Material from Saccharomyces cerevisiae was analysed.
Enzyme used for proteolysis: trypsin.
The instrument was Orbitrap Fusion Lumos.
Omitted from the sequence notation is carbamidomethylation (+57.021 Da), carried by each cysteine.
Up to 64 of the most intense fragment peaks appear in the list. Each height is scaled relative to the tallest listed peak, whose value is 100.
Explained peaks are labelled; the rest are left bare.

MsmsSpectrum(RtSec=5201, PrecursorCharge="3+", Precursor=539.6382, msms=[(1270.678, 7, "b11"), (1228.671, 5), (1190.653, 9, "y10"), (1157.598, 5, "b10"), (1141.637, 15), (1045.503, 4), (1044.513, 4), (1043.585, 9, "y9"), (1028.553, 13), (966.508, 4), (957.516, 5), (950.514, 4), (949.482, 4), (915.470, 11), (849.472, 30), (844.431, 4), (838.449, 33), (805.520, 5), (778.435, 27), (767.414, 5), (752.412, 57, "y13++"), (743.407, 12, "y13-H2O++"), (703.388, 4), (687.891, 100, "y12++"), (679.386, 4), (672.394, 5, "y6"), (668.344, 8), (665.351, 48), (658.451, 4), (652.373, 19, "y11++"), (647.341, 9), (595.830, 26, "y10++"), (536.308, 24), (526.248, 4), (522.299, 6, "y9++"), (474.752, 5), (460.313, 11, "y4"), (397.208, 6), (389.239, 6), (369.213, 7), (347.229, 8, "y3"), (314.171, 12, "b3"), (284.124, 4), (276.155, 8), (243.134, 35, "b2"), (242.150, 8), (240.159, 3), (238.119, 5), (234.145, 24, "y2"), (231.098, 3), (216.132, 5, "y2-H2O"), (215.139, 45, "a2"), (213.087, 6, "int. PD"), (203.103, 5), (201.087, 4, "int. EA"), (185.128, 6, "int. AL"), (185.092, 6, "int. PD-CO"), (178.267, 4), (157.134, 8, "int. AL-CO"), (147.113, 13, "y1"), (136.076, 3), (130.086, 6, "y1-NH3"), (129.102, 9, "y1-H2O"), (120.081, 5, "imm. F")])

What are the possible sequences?
IEALFQSRPDILSK [99%]